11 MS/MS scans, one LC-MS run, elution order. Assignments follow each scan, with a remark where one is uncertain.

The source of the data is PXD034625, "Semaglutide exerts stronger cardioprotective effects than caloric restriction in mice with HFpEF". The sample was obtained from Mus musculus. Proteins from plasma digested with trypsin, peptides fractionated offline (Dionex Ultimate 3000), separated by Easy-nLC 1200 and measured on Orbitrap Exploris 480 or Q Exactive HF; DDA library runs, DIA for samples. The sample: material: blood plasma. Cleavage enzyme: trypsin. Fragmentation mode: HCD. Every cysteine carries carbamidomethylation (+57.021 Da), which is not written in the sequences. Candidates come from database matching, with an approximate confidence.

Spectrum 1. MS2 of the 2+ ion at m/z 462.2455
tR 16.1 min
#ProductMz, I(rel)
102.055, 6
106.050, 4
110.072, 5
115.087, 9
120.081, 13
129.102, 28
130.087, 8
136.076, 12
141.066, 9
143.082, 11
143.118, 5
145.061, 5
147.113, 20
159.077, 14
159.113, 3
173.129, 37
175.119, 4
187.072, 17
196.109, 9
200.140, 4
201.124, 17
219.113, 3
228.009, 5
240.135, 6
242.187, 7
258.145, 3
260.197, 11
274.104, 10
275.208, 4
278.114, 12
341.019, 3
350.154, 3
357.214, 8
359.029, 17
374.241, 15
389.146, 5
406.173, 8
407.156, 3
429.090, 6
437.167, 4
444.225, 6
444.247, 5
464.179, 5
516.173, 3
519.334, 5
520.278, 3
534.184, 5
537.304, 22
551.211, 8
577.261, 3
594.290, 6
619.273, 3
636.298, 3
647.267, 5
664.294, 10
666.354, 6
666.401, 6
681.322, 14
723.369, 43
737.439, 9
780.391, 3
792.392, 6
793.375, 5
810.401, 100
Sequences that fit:
* ISGEYNLK: firm
Precursor mass error: +0.5 ppm; Backbone bonds with an ion: 7 of 7; Order not fixed by the main ion series: none
Explained peaks:
102.055  imm. E
129.102  y1-H2O
130.087  y1-NH3
136.076  imm. Y
145.061  internal SG
147.113  y1
159.077  internal GE-CO
173.129  a2
187.072  internal GE
201.124  b2
240.135  b3-H2O
242.187  y2-H2O
258.145  b3
260.197  y2
274.104  internal SGE
278.114  internal YN
357.214  y3-NH3
374.241  y3
389.146  internal EYN-H2O
407.156  internal EYN
437.167  internal SGEY
464.179  internal GEYN
520.278  y4-NH3
537.304  y4
636.298  a6
647.267  b6-NH3
664.294  b6
723.369  y6
792.392  y7-H2O
793.375  y7-NH3
810.401  y7

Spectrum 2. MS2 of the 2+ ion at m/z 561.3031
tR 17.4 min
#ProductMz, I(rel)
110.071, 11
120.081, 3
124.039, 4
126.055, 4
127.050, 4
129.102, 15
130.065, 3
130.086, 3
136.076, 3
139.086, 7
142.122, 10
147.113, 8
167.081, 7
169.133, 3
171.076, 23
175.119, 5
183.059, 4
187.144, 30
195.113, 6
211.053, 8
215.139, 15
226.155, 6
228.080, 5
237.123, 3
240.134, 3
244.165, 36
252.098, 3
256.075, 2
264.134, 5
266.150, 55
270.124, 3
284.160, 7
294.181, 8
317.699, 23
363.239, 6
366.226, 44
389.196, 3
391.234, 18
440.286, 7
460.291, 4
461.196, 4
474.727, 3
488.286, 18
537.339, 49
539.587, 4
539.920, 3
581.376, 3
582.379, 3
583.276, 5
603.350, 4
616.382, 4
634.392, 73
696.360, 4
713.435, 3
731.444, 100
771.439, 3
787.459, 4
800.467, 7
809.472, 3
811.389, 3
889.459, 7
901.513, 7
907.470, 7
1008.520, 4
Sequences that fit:
* ITCP[Oxidation]PPPVPK: tentative
Explained peaks:
129.102  y1-H2O
130.086  y1-NH3
147.113  y1
187.144  a2
215.139  b2
226.155  y2-H2O
244.165  y2
294.181  internal PPV
317.699  y6(2+)
391.234  internal PPPV
440.286  y4
488.286  internal PPPVP
537.339  y5
634.392  y6
907.470  y8
1008.520  y9

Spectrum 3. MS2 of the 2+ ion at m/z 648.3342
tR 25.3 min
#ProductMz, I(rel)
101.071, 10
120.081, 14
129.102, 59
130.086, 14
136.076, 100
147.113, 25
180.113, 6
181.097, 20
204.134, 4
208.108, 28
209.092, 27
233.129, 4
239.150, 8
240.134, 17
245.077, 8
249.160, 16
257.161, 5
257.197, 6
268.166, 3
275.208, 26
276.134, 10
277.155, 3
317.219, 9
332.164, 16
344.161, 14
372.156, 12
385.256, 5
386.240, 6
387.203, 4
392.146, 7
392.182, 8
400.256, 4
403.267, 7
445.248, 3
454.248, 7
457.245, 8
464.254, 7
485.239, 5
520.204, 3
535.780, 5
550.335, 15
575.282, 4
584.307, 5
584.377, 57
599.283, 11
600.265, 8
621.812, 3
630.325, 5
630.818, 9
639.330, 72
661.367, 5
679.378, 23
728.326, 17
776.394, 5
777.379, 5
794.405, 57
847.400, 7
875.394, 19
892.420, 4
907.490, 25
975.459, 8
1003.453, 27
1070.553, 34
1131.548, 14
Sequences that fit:
* QPYLDEFQKK: firm
Precursor mass error: -1.5 ppm; Backbone bonds with an ion: 9 of 9; Order not fixed by the main ion series: none
Explained peaks:
101.071  a1
120.081  imm. F
129.102  y1-H2O
130.086  y1-NH3
136.076  imm. Y
147.113  y1
208.108  b2-H2O
209.092  b2-NH3
245.077  internal DE
249.160  internal YL-CO
257.161  internal QK
257.197  y2-H2O
275.208  y2
276.134  internal FQ
277.155  internal YL
372.156  b3-NH3
385.256  y3-H2O
386.240  y3-NH3
392.146  internal DEF
392.182  internal YLD
403.267  y3
454.248  y7(2+)
485.239  b4-NH3
520.204  internal DEFQ
535.780  y8(2+)
550.335  y4
575.282  b9(2+)
584.307  y9(2+)
599.283  b5-H2O
600.265  b5-NH3
639.330  precursor-H2O(2+)
661.367  y5-H2O
679.378  y5
728.326  b6-H2O
776.394  y6-H2O
777.379  y6-NH3
794.405  y6
875.394  b7-H2O
907.490  y7
1003.453  b8-H2O
1070.553  y8
1131.548  b9-H2O

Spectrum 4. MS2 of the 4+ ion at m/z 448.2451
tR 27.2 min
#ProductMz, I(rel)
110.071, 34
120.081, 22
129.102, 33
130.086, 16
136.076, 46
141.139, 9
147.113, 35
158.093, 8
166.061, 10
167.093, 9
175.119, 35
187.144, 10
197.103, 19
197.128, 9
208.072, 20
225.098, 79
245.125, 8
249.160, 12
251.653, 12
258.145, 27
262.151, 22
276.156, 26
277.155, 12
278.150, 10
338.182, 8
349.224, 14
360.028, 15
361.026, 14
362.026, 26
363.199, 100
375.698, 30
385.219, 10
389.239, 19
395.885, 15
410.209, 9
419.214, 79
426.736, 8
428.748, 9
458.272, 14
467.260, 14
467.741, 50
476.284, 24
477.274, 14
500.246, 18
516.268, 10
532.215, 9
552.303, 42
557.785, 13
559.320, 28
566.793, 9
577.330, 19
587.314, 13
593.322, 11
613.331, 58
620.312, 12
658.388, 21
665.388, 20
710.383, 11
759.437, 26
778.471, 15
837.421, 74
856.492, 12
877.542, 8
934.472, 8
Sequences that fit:
* SHLDRIDPPTVT[Dehydrated]ITSR: fair
* SHLDRIDPPT[Dehydrated]VTITSR: speculative
Explained peaks (top candidate):
110.071  imm. H
158.093  y1-NH3
175.119  y1
197.103  a2
197.128  internal T[Dehydrated]I
225.098  b2
245.125  y2-NH3
262.151  y2
338.182  b3
363.199  y3
385.219  internal LDR
410.209  b7-H2O(2+)
419.214  b7(2+)
428.748  y8(2+)
458.272  y4-H2O
467.741  b8(2+)
476.284  y4
477.274  y9(2+)
500.246  internal DRID
516.268  b9(2+)
557.785  b10-H2O(2+)
559.320  y5
566.793  b10(2+)
658.388  y6
759.437  y7
837.421  b7
856.492  y8
934.472  b8

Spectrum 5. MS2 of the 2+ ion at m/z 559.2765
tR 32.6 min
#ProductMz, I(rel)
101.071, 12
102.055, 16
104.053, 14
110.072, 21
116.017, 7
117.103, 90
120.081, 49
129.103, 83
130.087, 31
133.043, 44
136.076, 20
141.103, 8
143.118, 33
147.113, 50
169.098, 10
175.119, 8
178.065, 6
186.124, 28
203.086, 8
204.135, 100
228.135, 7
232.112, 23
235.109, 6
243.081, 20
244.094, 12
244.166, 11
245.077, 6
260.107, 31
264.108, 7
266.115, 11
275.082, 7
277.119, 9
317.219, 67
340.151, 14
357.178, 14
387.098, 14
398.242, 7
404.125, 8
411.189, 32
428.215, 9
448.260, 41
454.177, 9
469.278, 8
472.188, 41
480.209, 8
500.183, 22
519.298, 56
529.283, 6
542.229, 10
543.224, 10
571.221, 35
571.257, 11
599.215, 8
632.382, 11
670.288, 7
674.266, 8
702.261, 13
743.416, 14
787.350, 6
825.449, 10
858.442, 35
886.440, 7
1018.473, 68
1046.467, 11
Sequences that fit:
* VCN[Ammonia-loss]ELAMLGK: tentative
Explained peaks:
102.055  imm. E
104.053  imm. M
129.103  y1-H2O
130.087  y1-NH3
133.043  imm. C(cam)
147.113  y1
186.124  y2-H2O
204.135  y2
232.112  a2
260.107  b2
317.219  y3
340.151  internal N[Ammonia-loss]EL
387.098  internal CN[Ammonia-loss]E
411.189  internal N[Ammonia-loss]ELA
448.260  y4
500.183  internal CN[Ammonia-loss]EL
519.298  y5
632.382  y6
670.288  b6
743.416  y7-H2O
858.442  y8
1018.473  y9

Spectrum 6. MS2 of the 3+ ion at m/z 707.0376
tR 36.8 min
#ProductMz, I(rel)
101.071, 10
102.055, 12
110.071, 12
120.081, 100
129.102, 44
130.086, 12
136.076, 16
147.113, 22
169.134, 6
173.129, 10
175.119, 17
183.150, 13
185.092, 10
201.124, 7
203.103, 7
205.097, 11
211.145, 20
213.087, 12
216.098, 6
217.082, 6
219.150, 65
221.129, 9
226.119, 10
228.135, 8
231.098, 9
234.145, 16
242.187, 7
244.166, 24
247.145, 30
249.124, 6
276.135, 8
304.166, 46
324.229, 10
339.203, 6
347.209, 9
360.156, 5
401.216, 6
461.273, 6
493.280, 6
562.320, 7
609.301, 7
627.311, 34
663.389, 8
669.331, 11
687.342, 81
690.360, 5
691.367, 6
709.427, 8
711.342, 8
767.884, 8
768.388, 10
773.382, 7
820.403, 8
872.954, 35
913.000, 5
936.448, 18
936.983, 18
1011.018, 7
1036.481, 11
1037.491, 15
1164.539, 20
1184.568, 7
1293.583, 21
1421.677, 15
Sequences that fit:
* VFGAPLLKEGASEEETNLSK: firm
Precursor mass error: +3.1 ppm; Backbone bonds with an ion: 14 of 19; Order not fixed by the main ion series: V1-F2, P5-L6, G10-A11, S12-E13, N17-L18
Explained peaks:
102.055  imm. E
120.081  imm. F
129.102  y1-H2O
130.086  y1-NH3
147.113  y1
173.129  internal LS-CO
183.150  internal PL-CO
201.124  internal LS
203.103  internal ET-CO
205.097  internal FG
211.145  internal PL
213.087  internal ET-H2O
216.098  internal TN
217.082  internal SE
219.150  a2
226.119  internal GAP
228.135  internal NL
231.098  internal ET
234.145  y2
242.187  internal LK
247.145  b2
276.135  internal FGA
304.166  b3
324.229  internal PLL
339.203  internal GAPL
461.273  y4
562.320  y5
691.367  y6
711.342  y13(2+)
767.884  y14(2+)
768.388  y14(2+) isotope
820.403  y7
872.954  y16(2+)
936.983  y18(2+)
1036.481  y9
1164.539  y11
1293.583  y12
1421.677  y13

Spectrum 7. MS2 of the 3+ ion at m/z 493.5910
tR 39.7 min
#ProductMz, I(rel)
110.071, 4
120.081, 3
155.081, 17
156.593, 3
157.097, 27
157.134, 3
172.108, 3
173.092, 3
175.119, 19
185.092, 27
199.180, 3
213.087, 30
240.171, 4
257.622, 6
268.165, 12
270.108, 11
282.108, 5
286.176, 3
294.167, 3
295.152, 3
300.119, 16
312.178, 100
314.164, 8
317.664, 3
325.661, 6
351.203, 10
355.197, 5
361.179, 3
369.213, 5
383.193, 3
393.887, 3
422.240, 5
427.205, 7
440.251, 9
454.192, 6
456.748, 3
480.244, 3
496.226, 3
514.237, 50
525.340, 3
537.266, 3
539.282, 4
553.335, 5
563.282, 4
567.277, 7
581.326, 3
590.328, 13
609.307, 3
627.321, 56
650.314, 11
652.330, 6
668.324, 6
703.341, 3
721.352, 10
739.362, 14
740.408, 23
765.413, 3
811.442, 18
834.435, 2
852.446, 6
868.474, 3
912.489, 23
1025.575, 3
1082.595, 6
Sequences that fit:
* SPDPGLTALLSDHR: good
Precursor mass error: -0.9 ppm; Backbone bonds with an ion: 12 of 13; Order not fixed by the main ion series: S1-P2
Explained peaks:
110.071  imm. H
155.081  internal PG
156.593  y2(2+)
157.097  a2
173.092  internal TA
175.119  y1
185.092  b2
213.087  internal PD
257.622  y4(2+)
268.165  internal PGL
270.108  internal DPG
282.108  b3-H2O
286.176  internal LTA
294.167  y2-H2O
295.152  y2-NH3
300.119  b3
312.178  y2
314.164  y5(2+)
369.213  internal PGLT
383.193  internal DPGL
393.887  y11(3+)
427.205  y3
440.251  internal PGLTA
454.192  b5
456.748  y8(2+)
480.244  internal PDPGL
496.226  y4-H2O
514.237  y4
539.282  a6
553.335  internal PGLTAL
567.277  b6
581.326  y11-H2O(2+)
590.328  y11(2+)
609.307  y5-H2O
627.321  y5
650.314  b7-H2O
668.324  b7
721.352  b8-H2O
739.362  b8
740.408  y6
811.442  y7
834.435  b9-H2O
852.446  b9
912.489  y8
1025.575  y9
1082.595  y10

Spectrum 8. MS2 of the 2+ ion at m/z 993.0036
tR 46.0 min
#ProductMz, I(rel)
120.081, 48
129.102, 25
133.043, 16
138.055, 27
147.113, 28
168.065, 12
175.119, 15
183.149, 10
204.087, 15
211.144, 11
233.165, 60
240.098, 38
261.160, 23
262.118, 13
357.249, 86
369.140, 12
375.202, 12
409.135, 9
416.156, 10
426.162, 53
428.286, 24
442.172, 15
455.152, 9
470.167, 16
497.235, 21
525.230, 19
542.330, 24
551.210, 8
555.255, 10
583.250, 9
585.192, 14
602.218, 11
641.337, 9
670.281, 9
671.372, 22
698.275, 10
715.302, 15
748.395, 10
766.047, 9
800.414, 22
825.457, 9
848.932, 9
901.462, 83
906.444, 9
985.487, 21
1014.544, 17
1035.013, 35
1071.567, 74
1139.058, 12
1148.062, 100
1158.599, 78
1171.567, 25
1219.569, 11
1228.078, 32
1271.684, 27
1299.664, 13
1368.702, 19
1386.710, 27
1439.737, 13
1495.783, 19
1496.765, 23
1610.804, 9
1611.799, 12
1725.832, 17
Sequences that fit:
* IFNNGAD[Dehydrated]LSGITEENAPLK: good
Precursor mass error: +1.2 ppm; Backbone bonds with an ion: 16 of 18; Order not fixed by the main ion series: I1-F2, P17-L18
Explained peaks:
120.081  imm. F
129.102  y1-H2O
147.113  y1
183.149  internal PL-CO
211.144  internal PL
233.165  a2
261.160  b2
262.118  internal FN
357.249  y3
375.202  b3
428.286  y4
542.330  y5
671.372  y6
800.414  y7
901.462  y8
1014.544  y9
1071.567  y10
1158.599  y11
1271.684  y12
1368.702  y13
1439.737  y14
1496.765  y15
1610.804  y16
1611.799  y16 isotope

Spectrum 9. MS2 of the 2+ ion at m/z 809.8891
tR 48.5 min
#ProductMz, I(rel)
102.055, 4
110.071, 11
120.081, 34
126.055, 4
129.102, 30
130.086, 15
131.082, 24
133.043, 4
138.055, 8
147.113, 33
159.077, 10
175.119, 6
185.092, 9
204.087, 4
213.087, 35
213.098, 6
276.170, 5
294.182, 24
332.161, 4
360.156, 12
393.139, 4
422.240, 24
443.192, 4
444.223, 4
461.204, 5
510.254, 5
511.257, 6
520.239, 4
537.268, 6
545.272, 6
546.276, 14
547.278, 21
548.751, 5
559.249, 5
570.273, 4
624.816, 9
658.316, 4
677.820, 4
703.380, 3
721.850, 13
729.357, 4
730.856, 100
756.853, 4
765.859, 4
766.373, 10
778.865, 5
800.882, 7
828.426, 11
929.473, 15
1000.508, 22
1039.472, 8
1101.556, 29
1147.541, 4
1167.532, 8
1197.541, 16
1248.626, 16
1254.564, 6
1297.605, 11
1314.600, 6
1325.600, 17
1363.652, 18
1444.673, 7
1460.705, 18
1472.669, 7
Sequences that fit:
* SAPDFTATAVVDGAFK with a sodium ion in place of a proton (+21.982 Da); the site is not settled: good
Explained peaks:
120.081  imm. F
129.102  y1-H2O
130.086  y1-NH3
131.082  a2
147.113  y1
159.077  b2
185.092  internal PD-CO
213.087  internal PD
276.170  y2-H2O
294.182  y2
360.156  internal PDF
422.240  y4
461.204  internal PDFT
559.249  y5
624.816  y12(2+)
658.316  y6
721.850  y14-H2O(2+)
730.856  y14(2+)
766.373  y15(2+)
800.882  precursor-H2O(2+)
828.426  y8
929.473  y9
1000.508  y10
1101.556  y11
1197.541  b12
1248.626  y12
1254.564  b13
1297.605  a14
1325.600  b14
1363.652  y13
1444.673  a15
1460.705  y14
1472.669  b15

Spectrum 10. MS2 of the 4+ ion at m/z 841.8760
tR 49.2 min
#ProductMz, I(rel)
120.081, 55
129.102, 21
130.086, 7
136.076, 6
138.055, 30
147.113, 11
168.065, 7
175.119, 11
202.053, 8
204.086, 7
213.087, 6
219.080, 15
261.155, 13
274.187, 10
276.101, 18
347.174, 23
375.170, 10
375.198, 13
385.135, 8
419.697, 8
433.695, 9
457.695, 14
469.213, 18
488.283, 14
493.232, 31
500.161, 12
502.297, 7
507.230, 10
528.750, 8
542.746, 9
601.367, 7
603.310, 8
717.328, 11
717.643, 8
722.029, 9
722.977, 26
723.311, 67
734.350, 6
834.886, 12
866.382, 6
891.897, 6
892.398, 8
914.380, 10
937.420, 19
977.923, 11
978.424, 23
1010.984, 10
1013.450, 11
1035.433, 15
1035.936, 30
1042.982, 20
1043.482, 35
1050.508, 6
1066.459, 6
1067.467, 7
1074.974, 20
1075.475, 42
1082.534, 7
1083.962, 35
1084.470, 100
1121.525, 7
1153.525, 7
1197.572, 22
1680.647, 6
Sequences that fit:
* FPSLHGDCVALPN[Deamidated]GDDGECRGNLFMDINNK selected as M+1: fair
* FPSLHGDCVALPNGDDGECRGN[Deamidated]LFMDINNK selected as M+1: speculative
Explained peaks (top candidate):
120.081  imm. F
129.102  y1-H2O
130.086  y1-NH3
147.113  y1
213.087  internal PN[Deamidated]
261.155  y2
375.198  y3
385.135  internal PN[Deamidated]GD
457.695  b8(2+)
488.283  y4
500.161  internal PN[Deamidated]GDD
507.230  b9(2+)
542.746  b10(2+)
603.310  y5
717.328  y6-NH3
722.977  y19(3+)
723.311  y19(3+) isotope
734.350  y6
891.897  y15(2+)
892.398  y15(2+) isotope
914.380  b8
977.923  y17(2+)
978.424  y17(2+) isotope
1013.450  b9
1035.433  y18(2+)
1035.936  y18(2+) isotope
1083.962  y19(2+)
1084.470  y19(2+) isotope
1197.572  b11

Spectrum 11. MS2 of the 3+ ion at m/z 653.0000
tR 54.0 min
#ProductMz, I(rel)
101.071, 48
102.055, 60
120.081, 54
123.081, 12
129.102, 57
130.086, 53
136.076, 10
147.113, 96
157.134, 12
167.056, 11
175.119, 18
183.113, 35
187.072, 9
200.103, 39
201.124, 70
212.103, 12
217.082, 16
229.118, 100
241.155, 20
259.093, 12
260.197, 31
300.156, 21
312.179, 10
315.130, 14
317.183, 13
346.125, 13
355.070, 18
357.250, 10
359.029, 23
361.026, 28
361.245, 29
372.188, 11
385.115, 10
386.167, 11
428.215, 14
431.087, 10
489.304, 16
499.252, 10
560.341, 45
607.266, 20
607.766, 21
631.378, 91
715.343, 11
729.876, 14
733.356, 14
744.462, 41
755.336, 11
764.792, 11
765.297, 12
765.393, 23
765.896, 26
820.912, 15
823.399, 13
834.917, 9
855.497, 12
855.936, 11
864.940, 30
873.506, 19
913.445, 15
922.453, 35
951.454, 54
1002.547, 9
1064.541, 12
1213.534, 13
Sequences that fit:
* LDAQASFLSEELAAQTIK with a sodium ion in place of a proton (+21.982 Da); the site is not settled: good
Explained peaks:
101.071  imm. Q
102.055  imm. E
120.081  imm. F
129.102  y1-H2O
130.086  y1-NH3
147.113  y1
187.072  internal DA
200.103  internal AQ
201.124  a2
229.118  b2
260.197  y2
300.156  b3
315.130  internal DAQ
361.245  y3
372.188  internal AAQT
386.167  internal DAQA
428.215  b4
489.304  y4
499.252  b5
560.341  y5
631.378  y6
715.343  b7-H2O
729.876  y13(2+)
733.356  b7
744.462  y7
765.393  y14(2+)
765.896  y14(2+) isotope
820.912  y15-NH3(2+)
855.497  y8-H2O
855.936  y16-H2O(2+)
864.940  y16(2+)
873.506  y8
913.445  y17-H2O(2+)
922.453  y17(2+)
1213.534  b11